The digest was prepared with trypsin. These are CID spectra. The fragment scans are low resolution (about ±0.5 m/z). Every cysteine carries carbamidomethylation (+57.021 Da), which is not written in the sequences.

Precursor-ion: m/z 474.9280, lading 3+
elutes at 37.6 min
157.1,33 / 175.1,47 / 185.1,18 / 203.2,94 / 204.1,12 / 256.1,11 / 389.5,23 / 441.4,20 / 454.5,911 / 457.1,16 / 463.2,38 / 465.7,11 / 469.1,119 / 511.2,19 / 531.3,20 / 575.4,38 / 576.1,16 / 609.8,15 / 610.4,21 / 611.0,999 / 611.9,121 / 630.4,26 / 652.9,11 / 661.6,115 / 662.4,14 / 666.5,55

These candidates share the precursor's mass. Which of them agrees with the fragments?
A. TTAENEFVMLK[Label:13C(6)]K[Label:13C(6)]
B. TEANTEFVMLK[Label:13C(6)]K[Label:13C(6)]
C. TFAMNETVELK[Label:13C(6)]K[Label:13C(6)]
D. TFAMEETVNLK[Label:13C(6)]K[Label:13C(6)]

A = TTAENEFVMLK[Label:13C(6)]K[Label:13C(6)]. The b and y ions that match come to 8 for A, 4 for B, 1 for C and 1 for D.

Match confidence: 0.99
Fragment ions:
| m/z | ion |
|---|---|
| 611.0 | y10(2+) |
| 469.1 | prec-18(3+) |
| 661.6 | y11(2+) |
| 203.2 | b2 |
| 175.1 | a2 |
| 575.4 | y9(2+) |
| 630.4 | y5 |
| 389.5 | y6(2+) |
| 531.3 | y4 |